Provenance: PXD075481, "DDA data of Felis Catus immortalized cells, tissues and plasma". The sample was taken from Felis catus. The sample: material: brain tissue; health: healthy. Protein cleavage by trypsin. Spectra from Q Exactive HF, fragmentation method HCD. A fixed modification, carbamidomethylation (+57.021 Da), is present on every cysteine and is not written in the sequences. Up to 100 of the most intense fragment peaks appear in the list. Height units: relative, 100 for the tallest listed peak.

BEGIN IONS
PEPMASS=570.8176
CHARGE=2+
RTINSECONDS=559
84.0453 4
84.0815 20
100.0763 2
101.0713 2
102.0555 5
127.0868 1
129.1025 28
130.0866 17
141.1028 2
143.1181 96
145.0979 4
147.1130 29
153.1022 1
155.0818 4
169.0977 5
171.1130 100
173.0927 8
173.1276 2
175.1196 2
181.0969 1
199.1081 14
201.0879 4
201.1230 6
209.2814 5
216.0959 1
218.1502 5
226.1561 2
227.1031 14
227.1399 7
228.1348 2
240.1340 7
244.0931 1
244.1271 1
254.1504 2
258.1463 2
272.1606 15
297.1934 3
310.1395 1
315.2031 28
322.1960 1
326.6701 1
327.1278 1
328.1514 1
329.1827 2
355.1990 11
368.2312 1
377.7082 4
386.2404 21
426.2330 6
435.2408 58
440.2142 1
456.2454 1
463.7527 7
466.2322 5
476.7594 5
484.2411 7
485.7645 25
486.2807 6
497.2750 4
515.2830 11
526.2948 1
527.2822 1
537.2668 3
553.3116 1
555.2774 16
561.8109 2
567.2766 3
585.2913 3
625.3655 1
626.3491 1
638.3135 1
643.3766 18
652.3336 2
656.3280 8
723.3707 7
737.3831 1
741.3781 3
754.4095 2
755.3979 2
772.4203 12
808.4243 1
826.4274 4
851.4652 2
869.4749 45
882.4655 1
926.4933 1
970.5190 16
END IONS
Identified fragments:
  147.1130 y1
  218.1502 y2
  315.2031 y3
  386.2404 y4
  515.2830 y5
  258.1463 y5²⁺
  643.3766 y6
  322.1960 y6²⁺
  772.4203 y7
  869.4749 y8
  435.2408 y8²⁺
  970.5190 y9
  485.7645 y9²⁺
  171.1130 b2
  272.1606 b3
  626.3491 b6
  755.3979 b7
  826.4274 b8
  129.1025 y1-H2O
  130.0866 y1-NH3
  201.1230 y2-NH3
  297.1934 y3-H2O
  368.2312 y4-H2O
  497.2750 y5-H2O
  625.3655 y6-H2O
  754.4095 y7-H2O
  377.7082 y7-H2O²⁺
  851.4652 y8-H2O
  426.2330 y8-H2O²⁺
  476.7594 y9-H2O²⁺
  526.2948 y10-H2O²⁺
  153.1022 b2-H2O
  254.1504 b3-H2O
  737.3831 b7-H2O
  808.4243 b8-H2O
  143.1181 a2
  561.8109 p-H2O²⁺
  141.1028 AP-CO internal
  169.0977 AP internal
  173.0927 EA-CO internal
  181.0969 TP-H2O internal
  199.1081 TP internal
  201.0879 EA internal
  227.1031 PE internal
  240.1340 APA internal
  310.1395 TPE-H2O internal
  328.1514 TPE internal
  329.1827 KEA internal
  355.1990 PEK internal
  456.2454 TPEK internal
  484.2411 PEKE internal
  555.2774 PEKEA internal
  652.3336 PEKEAP internal
  84.0453 immonium E-H2O
  84.0815 immonium K-NH3
  102.0555 immonium E
Possible peptides:
1) AVTPEKEAPAK (prob. 99%)
Modifications: none; Molecular formula: C50H85N13O17; Theoretical neutral mass: 1139.6186 Da; Precursor mass error: +1.8 ppm; Bonds covered: 9 of 10; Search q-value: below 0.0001; Protein: IF rod domain-containing protein (NEFH, A0ABI7ZCU4); Position in protein: 977-987; Precursor neutral mass: 1139.621 Da; Order taken from the database: A1-V2